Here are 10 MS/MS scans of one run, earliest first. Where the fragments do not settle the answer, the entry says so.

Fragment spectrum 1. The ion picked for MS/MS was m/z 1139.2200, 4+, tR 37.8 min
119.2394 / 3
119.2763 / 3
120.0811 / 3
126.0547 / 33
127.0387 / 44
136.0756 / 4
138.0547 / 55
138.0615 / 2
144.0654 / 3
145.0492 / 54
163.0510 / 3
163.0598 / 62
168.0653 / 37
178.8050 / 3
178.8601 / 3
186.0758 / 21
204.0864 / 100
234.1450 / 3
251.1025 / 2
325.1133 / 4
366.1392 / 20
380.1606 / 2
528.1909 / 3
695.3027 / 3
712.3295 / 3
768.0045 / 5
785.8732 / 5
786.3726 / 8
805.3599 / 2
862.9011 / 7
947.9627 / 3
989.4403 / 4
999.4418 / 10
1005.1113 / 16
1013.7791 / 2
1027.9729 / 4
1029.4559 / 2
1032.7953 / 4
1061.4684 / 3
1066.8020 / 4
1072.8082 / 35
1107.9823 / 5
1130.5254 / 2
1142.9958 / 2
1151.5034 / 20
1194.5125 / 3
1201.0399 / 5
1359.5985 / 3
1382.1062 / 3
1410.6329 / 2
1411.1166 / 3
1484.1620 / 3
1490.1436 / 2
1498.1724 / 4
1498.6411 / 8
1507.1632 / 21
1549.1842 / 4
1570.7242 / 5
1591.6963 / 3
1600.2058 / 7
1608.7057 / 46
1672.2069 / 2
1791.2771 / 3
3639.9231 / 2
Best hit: YSFTN[+1540.5285]VSC[+57.0215]C[+57.0215]GIGSHNAFGC[+57.0215]GRPNVHSK
Probability correct: 90%
Elemental formula: C184H285N43O85S3
Precursor error: +1.0 ppm
Cleavages seen: 8 of 26
What each peak is:
| m/z | ion |
|---|---|
| 120.0811 | Imm-F |
| 136.0756 | Imm-Y |
| 138.0547 | HexNAc fragment oxonium |
| 144.0654 | HexNAc fragment oxonium |
| 168.0653 | HexNAc-2H2O oxonium |
| 186.0758 | HexNAc-H2O oxonium |
| 204.0864 | HexNAc oxonium |
| 234.1450 | y2 |
| 251.1025 | b2 |
| 366.1392 | HexHexNAc oxonium |
| 380.1606 | b3-H2O |
| 528.1909 | Hex2HexNAc oxonium |
| 695.3027 | b6-NH3 |
| 712.3295 | b6 |
| 768.0045 | y21^3 |
| 862.9011 | y16^2 |
| 947.9627 | y18^2 |
| 1005.1113 | Y0^3 |
| 1027.9729 | y19^2 |
| 1072.8082 | Y1^3 |
| 1107.9823 | y20^2 |
| 1142.9958 | y21-NH3^2 |
| 1151.5034 | y21^2 |
| 1194.5125 | Y3^3 |
| 1201.0399 | y22^2 |
| 1382.1062 | y25^2 |
| 1507.1632 | Y0^2 |
| 1608.7057 | Y1^2 |
| 1791.2771 | Y3^2 |

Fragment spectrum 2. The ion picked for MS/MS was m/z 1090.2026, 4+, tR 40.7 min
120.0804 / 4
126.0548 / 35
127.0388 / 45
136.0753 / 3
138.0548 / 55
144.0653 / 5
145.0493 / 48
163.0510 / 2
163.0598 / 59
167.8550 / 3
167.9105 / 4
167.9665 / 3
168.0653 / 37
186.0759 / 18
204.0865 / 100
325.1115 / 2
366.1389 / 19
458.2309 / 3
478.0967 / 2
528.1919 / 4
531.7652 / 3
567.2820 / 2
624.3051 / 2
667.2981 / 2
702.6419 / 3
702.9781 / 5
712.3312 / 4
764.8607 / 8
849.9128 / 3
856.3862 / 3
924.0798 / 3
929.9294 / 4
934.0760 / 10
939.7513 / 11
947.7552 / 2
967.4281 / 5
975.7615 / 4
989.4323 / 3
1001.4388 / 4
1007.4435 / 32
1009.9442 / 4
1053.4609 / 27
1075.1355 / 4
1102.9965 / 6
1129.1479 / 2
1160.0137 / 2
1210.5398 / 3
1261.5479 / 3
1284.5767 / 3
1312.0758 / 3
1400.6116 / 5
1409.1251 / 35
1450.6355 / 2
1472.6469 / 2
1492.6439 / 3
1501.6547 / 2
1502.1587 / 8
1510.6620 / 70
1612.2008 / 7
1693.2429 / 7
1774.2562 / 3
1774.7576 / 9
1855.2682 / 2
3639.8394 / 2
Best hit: YSFTN[+1540.5285]VSC[+57.0215]C[+57.0215]GIGSHNAFGC[+57.0215]GRPNVR
Probability correct: 90%
Elemental formula: C175H273N41O82S3
Precursor error: +4.5 ppm
Cleavages seen: 13 of 24
From protein: BnaC06g06810D protein (BnaC06g06810D, A0A078HIJ4)
Protein's organism: Brassica napus
What each peak is:
| m/z | ion |
|---|---|
| 120.0804 | Imm-F |
| 136.0753 | Imm-Y |
| 138.0548 | HexNAc fragment oxonium |
| 144.0653 | HexNAc fragment oxonium |
| 168.0653 | HexNAc-2H2O oxonium |
| 186.0759 | HexNAc-H2O oxonium |
| 204.0865 | HexNAc oxonium |
| 366.1389 | HexHexNAc oxonium |
| 458.2309 | y8^2 |
| 528.1919 | Hex2HexNAc oxonium |
| 531.7652 | y9^2 |
| 567.2820 | y10^2 |
| 624.3051 | y11^2 |
| 702.6419 | y19^3 |
| 702.9781 | y19^3 M+1 |
| 712.3312 | b6 |
| 764.8607 | y14^2 |
| 849.9128 | y16^2 |
| 856.3862 | y23^3 |
| 929.9294 | y17^2 |
| 939.7513 | Y0^3 |
| 1001.4388 | y18-NH3^2 |
| 1007.4435 | Y1^3 |
| 1009.9442 | y18^2 |
| 1053.4609 | y19^2 |
| 1075.1355 | Y2^3 |
| 1102.9965 | y20^2 |
| 1129.1479 | Y3^3 |
| 1160.0137 | y21^2 |
| 1210.5398 | y22^2 |
| 1409.1251 | Y0^2 |
| 1510.6620 | Y1^2 |
| 1612.2008 | Y2^2 |
| 1774.2562 | Y4^2 |
| 1774.7576 | Y4^2 M+1 |
| 1855.2682 | Y5^2 |

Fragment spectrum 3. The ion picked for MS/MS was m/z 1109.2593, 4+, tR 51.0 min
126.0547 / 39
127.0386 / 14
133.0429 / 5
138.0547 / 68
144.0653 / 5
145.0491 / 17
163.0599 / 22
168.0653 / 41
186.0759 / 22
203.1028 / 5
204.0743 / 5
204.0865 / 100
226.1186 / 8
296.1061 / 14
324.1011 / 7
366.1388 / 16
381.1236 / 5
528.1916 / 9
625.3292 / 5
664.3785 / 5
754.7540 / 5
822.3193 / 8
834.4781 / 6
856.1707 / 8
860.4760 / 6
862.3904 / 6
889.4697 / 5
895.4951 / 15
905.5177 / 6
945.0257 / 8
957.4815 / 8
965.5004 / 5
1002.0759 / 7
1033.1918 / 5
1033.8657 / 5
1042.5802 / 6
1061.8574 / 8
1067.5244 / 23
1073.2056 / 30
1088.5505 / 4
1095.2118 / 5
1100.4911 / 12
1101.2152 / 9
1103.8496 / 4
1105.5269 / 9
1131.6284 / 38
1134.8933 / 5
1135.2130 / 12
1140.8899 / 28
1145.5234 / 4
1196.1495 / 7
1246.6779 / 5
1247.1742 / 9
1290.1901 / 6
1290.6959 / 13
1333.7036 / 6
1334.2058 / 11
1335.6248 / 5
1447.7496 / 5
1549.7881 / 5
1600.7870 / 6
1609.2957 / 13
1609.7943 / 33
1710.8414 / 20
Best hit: C[+57.0215]YGGN[+1216.4229]SSTEPYIVAHNQLLAHAAVVNLYR
Probability correct: 90%
Elemental formula: C188H293N43O78S
Precursor error: +1.7 ppm
Cleavages seen: 13 of 28
What each peak is:
| m/z | ion |
|---|---|
| 133.0429 | a1 |
| 138.0547 | HexNAc fragment oxonium |
| 144.0653 | HexNAc fragment oxonium |
| 168.0653 | HexNAc-2H2O oxonium |
| 186.0759 | HexNAc-H2O oxonium |
| 204.0865 | HexNAc oxonium |
| 296.1061 | a2 |
| 324.1011 | b2 |
| 366.1388 | HexHexNAc oxonium |
| 381.1236 | b3 |
| 528.1916 | Hex2HexNAc oxonium |
| 664.3785 | y5 |
| 754.7540 | y20^3 |
| 834.4781 | y7 |
| 889.4697 | y24^3 |
| 895.4951 | y16^2 |
| 905.5177 | y8 |
| 945.0257 | y17^2 |
| 965.5004 | y27^3 |
| 1042.5802 | y9 |
| 1073.2056 | Y0^3 |
| 1131.6284 | y20^2 |
| 1140.8899 | Y1^3 |
| 1196.1495 | y21^2 |
| 1246.6779 | y22^2 |
| 1247.1742 | y22^2 M+1 |
| 1290.1901 | y23^2 |
| 1290.6959 | y23^2 M+1 |
| 1333.7036 | y24^2 |
| 1334.2058 | y24^2 M+1 |
| 1447.7496 | y27^2 |
| 1609.2957 | Y0^2 |
| 1609.7943 | Y0^2 M+1 |
| 1710.8414 | Y1^2 |

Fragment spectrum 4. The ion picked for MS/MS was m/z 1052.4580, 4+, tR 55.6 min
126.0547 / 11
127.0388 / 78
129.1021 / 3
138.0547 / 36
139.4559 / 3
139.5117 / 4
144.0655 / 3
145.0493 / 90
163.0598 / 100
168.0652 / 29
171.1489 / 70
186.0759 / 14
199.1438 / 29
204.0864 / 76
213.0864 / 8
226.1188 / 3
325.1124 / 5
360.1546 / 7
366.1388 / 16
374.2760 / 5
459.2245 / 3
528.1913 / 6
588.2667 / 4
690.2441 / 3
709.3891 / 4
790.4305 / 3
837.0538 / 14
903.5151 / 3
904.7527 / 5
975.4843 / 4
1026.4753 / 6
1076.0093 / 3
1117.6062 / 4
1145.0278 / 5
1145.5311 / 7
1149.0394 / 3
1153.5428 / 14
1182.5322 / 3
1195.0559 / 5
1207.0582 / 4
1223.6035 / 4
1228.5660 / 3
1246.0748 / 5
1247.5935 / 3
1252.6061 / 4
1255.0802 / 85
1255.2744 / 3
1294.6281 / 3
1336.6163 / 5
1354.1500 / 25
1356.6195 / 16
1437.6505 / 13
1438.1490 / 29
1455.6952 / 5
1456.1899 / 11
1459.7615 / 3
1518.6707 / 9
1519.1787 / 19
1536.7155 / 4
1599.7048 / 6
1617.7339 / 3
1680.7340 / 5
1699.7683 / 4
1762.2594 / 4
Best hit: VVPDFVEYAN[+1702.5813]FTFHEYGDKVK
Probability correct: 90%
Elemental formula: C183H272N28O84
Precursor error: +3.7 ppm
Cleavages seen: 5 of 20
What each peak is:
| m/z | ion |
|---|---|
| 129.1021 | y1-H2O |
| 138.0547 | HexNAc fragment oxonium |
| 144.0655 | HexNAc fragment oxonium |
| 168.0652 | HexNAc-2H2O oxonium |
| 171.1489 | a2 |
| 186.0759 | HexNAc-H2O oxonium |
| 199.1438 | b2 |
| 204.0864 | HexNAc oxonium |
| 360.1546 | int(PDF) |
| 366.1388 | HexHexNAc oxonium |
| 374.2760 | y3 |
| 459.2245 | int(VPDF) |
| 528.1913 | Hex2HexNAc oxonium |
| 588.2667 | int(PDFVE) |
| 709.3891 | y6 |
| 975.4843 | y8 |
| 1145.0278 | y19-NH3^2 |
| 1145.5311 | y19-NH3^2 M+1 |
| 1153.5428 | y19^2 |
| 1223.6035 | y10 |
| 1252.6061 | Y0^2 |
| 1354.1500 | Y1^2 |
| 1455.6952 | Y2^2 |
| 1456.1899 | Y2^2 M+1 |
| 1536.7155 | Y3^2 |
| 1617.7339 | Y4^2 |

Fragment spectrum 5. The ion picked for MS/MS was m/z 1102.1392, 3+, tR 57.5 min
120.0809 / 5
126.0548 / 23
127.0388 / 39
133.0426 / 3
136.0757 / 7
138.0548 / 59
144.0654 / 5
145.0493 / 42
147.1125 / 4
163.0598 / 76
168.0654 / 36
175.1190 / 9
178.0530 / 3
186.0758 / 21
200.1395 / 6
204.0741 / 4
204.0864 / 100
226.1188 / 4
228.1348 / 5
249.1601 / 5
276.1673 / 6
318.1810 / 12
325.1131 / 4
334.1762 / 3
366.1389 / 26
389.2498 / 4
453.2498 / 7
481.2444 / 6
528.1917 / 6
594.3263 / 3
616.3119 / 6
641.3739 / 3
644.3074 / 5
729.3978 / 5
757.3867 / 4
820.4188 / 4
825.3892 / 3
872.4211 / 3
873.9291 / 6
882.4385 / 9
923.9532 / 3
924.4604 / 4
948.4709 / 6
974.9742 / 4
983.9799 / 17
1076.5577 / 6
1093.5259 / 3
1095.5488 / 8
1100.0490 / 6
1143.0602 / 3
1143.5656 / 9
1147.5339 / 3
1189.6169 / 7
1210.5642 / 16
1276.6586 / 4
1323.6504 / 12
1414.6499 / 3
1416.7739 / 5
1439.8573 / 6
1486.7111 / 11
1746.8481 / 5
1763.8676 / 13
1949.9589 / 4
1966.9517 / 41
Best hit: FGLYYIDFQNN[+1540.5285]LTR
Probability correct: 90%
Elemental formula: C141H214N22O68
Precursor error: -0.2 ppm
Cleavages seen: 9 of 13
What each peak is:
| m/z | ion |
|---|---|
| 120.0809 | Imm-F |
| 136.0757 | Imm-Y |
| 138.0548 | HexNAc fragment oxonium |
| 144.0654 | HexNAc fragment oxonium |
| 168.0654 | HexNAc-2H2O oxonium |
| 175.1190 | y1 |
| 186.0758 | HexNAc-H2O oxonium |
| 200.1395 | int(NL-CO) |
| 204.0864 | HexNAc oxonium |
| 228.1348 | int(NL) |
| 276.1673 | y2 |
| 318.1810 | b3 |
| 334.1762 | int(GLY) |
| 366.1389 | HexHexNAc oxonium |
| 389.2498 | y3 |
| 453.2498 | a4 |
| 481.2444 | b4 |
| 528.1917 | Hex2HexNAc oxonium |
| 616.3119 | a5 |
| 644.3074 | b5 |
| 729.3978 | a6 |
| 757.3867 | b6 |
| 872.4211 | b7 |
| 882.4385 | Y0^2 |
| 983.9799 | Y1^2 |
| 1147.5339 | b9 |
| 1763.8676 | Y0 |
| 1966.9517 | Y1 |

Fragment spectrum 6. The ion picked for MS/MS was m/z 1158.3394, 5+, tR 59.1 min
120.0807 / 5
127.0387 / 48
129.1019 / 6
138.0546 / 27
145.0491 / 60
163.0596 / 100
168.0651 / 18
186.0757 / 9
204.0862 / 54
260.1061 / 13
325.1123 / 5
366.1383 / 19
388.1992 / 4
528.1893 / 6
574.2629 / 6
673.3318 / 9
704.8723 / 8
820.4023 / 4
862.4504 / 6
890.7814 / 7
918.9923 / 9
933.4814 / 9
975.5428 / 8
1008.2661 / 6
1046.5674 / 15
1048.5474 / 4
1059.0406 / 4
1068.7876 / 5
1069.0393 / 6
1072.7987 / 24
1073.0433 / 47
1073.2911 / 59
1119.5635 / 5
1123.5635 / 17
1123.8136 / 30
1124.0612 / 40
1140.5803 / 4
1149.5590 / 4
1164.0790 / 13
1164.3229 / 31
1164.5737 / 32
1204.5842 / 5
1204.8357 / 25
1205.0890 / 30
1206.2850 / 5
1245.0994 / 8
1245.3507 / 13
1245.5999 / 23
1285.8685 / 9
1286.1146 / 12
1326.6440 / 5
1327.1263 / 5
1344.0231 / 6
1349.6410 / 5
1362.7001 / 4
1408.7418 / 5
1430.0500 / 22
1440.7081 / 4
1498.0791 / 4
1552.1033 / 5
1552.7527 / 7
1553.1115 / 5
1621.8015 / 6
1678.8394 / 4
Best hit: VC[+57.0215]KGEVFILPAGHPFAILSQDENFVAVGFGIHASN[+1702.5813]STR
Probability correct: 90%
Elemental formula: C249H388N52O103S
Precursor error: +2.8 ppm
Cleavages seen: 14 of 37
What each peak is:
| m/z | ion |
|---|---|
| 120.0807 | Imm-F |
| 138.0546 | HexNAc fragment oxonium |
| 168.0651 | HexNAc-2H2O oxonium |
| 186.0757 | HexNAc-H2O oxonium |
| 204.0862 | HexNAc oxonium |
| 260.1061 | b2 |
| 366.1383 | HexHexNAc oxonium |
| 388.1992 | b3 |
| 528.1893 | Hex2HexNAc oxonium |
| 574.2629 | b5 |
| 673.3318 | b6 |
| 704.8723 | b13^2 |
| 820.4023 | b7 |
| 862.4504 | b16^2 |
| 890.7814 | b24^3 |
| 918.9923 | b17^2 |
| 933.4814 | b8 |
| 975.5428 | b18^2 |
| 1046.5674 | b9 |
| 1048.5474 | b29^3 |
| 1072.7987 | Y1^4 |
| 1073.0433 | Y1^4 M+1 |
| 1073.2911 | Y1^4 M+2 |
| 1123.5635 | Y2^4 |
| 1123.8136 | Y2^4 M+1 |
| 1124.0612 | Y2^4 M+2 |
| 1140.5803 | b21^2 |
| 1164.0790 | Y3^4 |
| 1164.3229 | Y3^4 M+1 |
| 1164.5737 | Y3^4 M+2 |
| 1204.5842 | Y4^4 |
| 1204.8357 | Y4^4 M+1 |
| 1205.0890 | Y4^4 M+2 |
| 1245.0994 | Y5^4 |
| 1245.3507 | Y5^4 M+1 |
| 1245.5999 | Y5^4 M+2 |
| 1408.7418 | b13 |
| 1430.0500 | Y1^3 |

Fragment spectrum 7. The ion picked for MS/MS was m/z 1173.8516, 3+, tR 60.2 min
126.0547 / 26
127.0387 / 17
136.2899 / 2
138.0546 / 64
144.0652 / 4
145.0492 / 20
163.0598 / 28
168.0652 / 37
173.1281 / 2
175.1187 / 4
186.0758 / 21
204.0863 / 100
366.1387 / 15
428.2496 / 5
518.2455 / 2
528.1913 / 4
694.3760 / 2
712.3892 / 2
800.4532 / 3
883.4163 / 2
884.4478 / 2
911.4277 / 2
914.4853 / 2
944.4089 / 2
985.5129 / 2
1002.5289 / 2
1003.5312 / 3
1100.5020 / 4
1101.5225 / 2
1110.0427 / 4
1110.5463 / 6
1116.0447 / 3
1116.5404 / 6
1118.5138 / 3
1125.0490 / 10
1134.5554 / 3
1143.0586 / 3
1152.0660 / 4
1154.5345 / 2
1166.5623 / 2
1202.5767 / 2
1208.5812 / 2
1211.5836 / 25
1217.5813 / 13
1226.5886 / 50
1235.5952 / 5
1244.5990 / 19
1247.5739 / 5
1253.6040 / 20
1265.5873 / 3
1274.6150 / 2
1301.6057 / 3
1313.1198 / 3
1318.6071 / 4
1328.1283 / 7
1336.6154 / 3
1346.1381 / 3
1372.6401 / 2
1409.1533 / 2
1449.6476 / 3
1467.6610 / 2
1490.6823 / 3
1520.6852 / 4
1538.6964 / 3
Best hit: no confident match

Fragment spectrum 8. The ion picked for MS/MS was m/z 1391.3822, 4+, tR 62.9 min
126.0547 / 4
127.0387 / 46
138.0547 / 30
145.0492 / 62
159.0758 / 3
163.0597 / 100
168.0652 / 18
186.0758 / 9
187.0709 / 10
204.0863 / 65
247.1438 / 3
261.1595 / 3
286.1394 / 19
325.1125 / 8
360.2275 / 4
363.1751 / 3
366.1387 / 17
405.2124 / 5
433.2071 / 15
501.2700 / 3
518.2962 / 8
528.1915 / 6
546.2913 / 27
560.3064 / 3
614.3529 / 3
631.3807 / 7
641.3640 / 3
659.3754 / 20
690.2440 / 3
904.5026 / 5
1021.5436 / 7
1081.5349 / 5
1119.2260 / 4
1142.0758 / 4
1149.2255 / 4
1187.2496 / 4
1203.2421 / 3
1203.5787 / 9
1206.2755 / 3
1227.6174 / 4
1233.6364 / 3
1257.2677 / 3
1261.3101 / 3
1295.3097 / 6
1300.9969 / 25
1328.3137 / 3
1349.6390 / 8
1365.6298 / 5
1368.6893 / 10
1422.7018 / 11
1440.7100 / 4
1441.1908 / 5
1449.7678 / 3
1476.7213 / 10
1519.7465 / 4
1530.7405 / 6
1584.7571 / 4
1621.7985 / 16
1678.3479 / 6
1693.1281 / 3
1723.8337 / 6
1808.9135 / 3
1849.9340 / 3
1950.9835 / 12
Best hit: GEVFILPAGHPFAILSQDENFVAVGFGIHASN[+1864.6342]STR
Probability correct: 90%
Elemental formula: C239H369N47O104
Precursor error: -0.6 ppm
Cleavages seen: 7 of 34
What each peak is:
| m/z | ion |
|---|---|
| 138.0547 | HexNAc fragment oxonium |
| 159.0758 | a2 |
| 168.0652 | HexNAc-2H2O oxonium |
| 186.0758 | HexNAc-H2O oxonium |
| 187.0709 | b2 |
| 204.0863 | HexNAc oxonium |
| 247.1438 | int(VF) |
| 261.1595 | int(FI) |
| 286.1394 | b3 |
| 360.2275 | int(VFI) |
| 363.1751 | int(PAGH) |
| 366.1387 | HexHexNAc oxonium |
| 405.2124 | a4 |
| 433.2071 | b4 |
| 518.2962 | a5 |
| 528.1915 | Hex2HexNAc oxonium |
| 546.2913 | b5 |
| 631.3807 | a6 |
| 641.3640 | b6-H2O |
| 659.3754 | b6 |
| 1021.5436 | b10 |
| 1142.0758 | b21^2 |
| 1227.6174 | y12-H2O |
| 1300.9969 | Y1^3 |
| 1368.6893 | Y2^3 |
| 1422.7018 | Y3^3 |
| 1476.7213 | Y4^3 |
| 1530.7405 | Y5^3 |
| 1950.9835 | Y1^2 |

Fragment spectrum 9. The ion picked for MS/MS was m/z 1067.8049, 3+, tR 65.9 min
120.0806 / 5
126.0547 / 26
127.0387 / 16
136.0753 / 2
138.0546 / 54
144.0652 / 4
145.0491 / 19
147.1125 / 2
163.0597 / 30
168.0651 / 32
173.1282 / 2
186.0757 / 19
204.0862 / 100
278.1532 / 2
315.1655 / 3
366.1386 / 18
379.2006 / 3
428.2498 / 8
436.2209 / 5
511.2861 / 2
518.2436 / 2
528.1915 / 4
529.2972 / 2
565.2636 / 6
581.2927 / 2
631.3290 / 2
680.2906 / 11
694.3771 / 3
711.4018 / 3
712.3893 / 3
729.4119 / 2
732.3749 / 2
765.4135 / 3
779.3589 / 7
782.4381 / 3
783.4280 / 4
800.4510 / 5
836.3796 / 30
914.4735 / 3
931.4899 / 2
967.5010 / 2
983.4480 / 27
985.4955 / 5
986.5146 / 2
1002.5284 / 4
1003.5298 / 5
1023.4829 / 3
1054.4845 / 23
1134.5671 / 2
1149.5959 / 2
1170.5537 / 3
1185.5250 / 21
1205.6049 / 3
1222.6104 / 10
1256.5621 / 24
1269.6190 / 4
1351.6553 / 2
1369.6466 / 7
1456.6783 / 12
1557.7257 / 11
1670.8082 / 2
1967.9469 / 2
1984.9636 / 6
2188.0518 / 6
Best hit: SLN[+1216.4229]LTSLAMAFGVDEGTMK
Probability correct: 90%
Elemental formula: C131H217N23O64S2
Precursor error: +1.7 ppm
Cleavages seen: 16 of 18
What each peak is:
| m/z | ion |
|---|---|
| 120.0806 | Imm-F |
| 138.0546 | HexNAc fragment oxonium |
| 144.0652 | HexNAc fragment oxonium |
| 147.1125 | y1 |
| 168.0651 | HexNAc-2H2O oxonium |
| 173.1282 | a2 |
| 186.0757 | HexNAc-H2O oxonium |
| 204.0862 | HexNAc oxonium |
| 278.1532 | y2 |
| 315.1655 | b3 |
| 366.1386 | HexHexNAc oxonium |
| 379.2006 | y3 |
| 428.2498 | b4 |
| 436.2209 | y4 |
| 511.2861 | b5-H2O |
| 528.1915 | Hex2HexNAc oxonium |
| 529.2972 | b5 |
| 565.2636 | y5 |
| 680.2906 | y6 |
| 711.4018 | b7-H2O |
| 712.3893 | b7-NH3 |
| 729.4119 | b7 |
| 779.3589 | y7 |
| 782.4381 | b8-H2O |
| 783.4280 | b8-NH3 |
| 800.4510 | b8 |
| 836.3796 | y8 |
| 931.4899 | b9 |
| 983.4480 | y9 |
| 985.4955 | b10-NH3 |
| 1002.5284 | b10 |
| 1003.5298 | b10 M+1 |
| 1054.4845 | y10 |
| 1149.5959 | b11 |
| 1185.5250 | y11 |
| 1256.5621 | y12 |
| 1369.6466 | y13 |
| 1456.6783 | y14 |
| 1557.7257 | y15 |
| 1670.8082 | y16 |
| 1984.9636 | Y0 |
| 2188.0518 | Y1 |

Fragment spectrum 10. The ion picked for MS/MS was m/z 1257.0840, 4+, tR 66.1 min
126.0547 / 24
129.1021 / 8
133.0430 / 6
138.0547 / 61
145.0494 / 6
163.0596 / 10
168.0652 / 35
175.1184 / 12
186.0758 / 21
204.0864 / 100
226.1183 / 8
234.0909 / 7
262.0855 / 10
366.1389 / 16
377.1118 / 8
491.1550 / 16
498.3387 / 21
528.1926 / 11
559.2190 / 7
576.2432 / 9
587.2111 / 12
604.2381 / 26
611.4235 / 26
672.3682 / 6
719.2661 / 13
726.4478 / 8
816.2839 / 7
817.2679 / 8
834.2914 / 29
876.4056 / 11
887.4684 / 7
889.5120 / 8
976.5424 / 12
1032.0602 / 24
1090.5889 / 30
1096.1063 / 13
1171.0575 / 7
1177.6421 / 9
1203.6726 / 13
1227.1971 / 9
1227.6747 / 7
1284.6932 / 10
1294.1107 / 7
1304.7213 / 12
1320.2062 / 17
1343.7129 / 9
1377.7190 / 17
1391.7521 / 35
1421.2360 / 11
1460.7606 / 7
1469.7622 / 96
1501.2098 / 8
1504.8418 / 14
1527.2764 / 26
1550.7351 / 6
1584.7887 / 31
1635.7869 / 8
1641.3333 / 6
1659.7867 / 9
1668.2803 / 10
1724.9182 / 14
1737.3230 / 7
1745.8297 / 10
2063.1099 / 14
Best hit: unassigned

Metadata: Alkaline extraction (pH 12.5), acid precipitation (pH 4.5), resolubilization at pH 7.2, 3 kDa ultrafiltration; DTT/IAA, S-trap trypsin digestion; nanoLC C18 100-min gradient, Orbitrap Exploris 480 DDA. Sample details: organism: Brassica napus; material: rapeseed protein isolate; extract: alkaline extraction, acid precipitation, soluble at pH 7.2, ultrafiltration 3 kDa. The proteins had been digested by trypsin. These are HCD spectra acquired on Orbitrap Exploris 480.